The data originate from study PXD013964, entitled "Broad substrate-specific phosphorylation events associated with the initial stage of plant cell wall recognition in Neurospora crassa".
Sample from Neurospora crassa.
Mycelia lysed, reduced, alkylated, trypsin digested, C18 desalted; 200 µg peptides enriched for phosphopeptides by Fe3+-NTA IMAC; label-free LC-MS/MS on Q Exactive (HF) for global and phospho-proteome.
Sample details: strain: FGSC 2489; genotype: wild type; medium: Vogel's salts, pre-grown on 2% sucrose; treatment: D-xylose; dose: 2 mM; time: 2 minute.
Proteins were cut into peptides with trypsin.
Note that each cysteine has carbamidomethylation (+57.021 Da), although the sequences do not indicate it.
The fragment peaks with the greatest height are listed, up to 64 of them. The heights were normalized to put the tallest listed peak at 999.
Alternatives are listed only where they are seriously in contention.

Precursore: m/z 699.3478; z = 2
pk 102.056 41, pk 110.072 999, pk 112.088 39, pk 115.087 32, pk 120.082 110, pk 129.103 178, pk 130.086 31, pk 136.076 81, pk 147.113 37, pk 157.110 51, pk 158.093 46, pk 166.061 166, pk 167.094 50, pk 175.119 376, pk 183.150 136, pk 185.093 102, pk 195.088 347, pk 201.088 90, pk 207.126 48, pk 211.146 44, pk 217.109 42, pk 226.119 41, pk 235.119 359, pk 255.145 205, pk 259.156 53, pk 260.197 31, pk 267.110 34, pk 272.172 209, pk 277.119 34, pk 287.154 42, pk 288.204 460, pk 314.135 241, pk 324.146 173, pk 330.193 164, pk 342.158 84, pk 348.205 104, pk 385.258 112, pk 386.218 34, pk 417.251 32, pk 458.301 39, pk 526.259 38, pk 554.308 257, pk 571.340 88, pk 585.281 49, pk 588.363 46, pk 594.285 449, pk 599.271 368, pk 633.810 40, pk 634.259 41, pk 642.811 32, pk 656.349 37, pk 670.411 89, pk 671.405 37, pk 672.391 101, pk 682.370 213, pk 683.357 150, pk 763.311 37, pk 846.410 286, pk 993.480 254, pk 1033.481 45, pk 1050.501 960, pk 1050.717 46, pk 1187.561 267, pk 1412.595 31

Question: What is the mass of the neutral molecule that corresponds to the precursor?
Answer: (m/z − 1.00728) × 2 = 1396.681 Da.

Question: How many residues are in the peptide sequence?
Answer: It has 11 residues.

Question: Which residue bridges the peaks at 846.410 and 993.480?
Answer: Difference 147.070, in line with phenylalanine (F) (residue mass 147.068).

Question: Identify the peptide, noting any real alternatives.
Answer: IPHGFYEHEIR, 99%

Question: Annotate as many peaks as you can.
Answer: 110.072 -> Imm-H, 1050.501 -> y8, 288.204 -> y2, 594.285 -> y9++, 175.119 -> y1, 235.119 -> int PH, 195.088 -> int HG, 846.410 -> y6, 1187.561 -> y9, 554.308 -> y4, 993.480 -> y7, 330.193 -> b3-H2O, 683.357 -> y5, 183.150 -> a2, 120.082 -> Imm-F, 348.205 -> b3, 342.158 -> int HGF, 136.076 -> Imm-Y, 157.110 -> y1-H2O, 167.094 -> int HG-CO, 585.281 -> y9-H2O++, 207.126 -> int PH-CO, 158.093 -> y1-NH3, 1033.481 -> y8-NH3, 211.146 -> b2, 102.056 -> Imm-E, 633.810 -> y10-H2O++, 112.088 -> Imm-R-NH3, 267.110 -> int EH, 642.811 -> y10++, 417.251 -> y3

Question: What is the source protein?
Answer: RRM domain-containing protein (NCU08518, Q7SBX5), residues 199 to 209.